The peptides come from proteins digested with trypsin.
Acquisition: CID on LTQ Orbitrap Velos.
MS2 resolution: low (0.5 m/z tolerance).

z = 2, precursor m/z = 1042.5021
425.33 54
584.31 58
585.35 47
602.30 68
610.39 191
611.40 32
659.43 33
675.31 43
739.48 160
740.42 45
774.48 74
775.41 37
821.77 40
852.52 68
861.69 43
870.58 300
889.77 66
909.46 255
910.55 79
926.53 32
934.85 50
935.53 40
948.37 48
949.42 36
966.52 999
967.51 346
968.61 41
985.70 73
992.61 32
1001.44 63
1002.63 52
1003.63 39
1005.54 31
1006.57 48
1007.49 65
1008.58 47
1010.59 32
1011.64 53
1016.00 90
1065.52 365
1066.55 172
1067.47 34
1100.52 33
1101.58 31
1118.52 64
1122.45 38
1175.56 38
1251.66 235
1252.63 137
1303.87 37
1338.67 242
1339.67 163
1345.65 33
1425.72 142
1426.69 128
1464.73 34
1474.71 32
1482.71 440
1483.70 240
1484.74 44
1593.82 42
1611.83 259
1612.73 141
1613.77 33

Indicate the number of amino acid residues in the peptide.
Residue count: 18.

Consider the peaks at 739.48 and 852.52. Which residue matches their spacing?
For a gap of 113.04, the match is leucine or isoleucine (L/I), with residue mass 113.08.

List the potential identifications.
NTEKEGSSWVGGIEK(cam)YSR - 85%; alternatively something unlisted - 15%

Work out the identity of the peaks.
425.33 y_3; 584.31 b_5-H2O; 602.30 b_5; 610.39 y_4; 611.40 y_4 isotope; 659.43 b_6; 739.48 y_5; 740.42 y_5 isotope; 852.52 y_6; 870.58 y_15 2+; 909.46 y_7; 910.55 y_7 isotope; 966.52 y_8; 967.51 y_8 isotope; 985.70 y_17 2+; 1001.44 b_9-H2O; 1065.52 y_9; 1066.55 y_9 isotope; 1100.52 b_10-H2O; 1118.52 b_10; 1175.56 b_11; 1251.66 y_10; 1252.63 y_10 isotope; 1338.67 y_11; 1339.67 y_11 isotope; 1345.65 b_13; 1425.72 y_12; 1426.69 y_12 isotope; 1464.73 y_13-H2O; 1474.71 b_14; 1482.71 y_13; 1483.70 y_13 isotope; 1593.82 y_14-H2O; 1611.83 y_14; 1612.73 y_14 isotope

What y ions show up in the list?
y3, y4, y5, y6, y7, y8, y9, y10, y11, y12, y13, y14, y15 and y17.

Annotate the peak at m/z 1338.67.
m/z 1338.67 represents y_11, namely the last 11 residues (SWVGGIEKYSR), charge 1+.

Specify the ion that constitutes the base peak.
At m/z 966.52: y_8, corresponding to the last 8 residues (GGIEKYSR), charge 1+.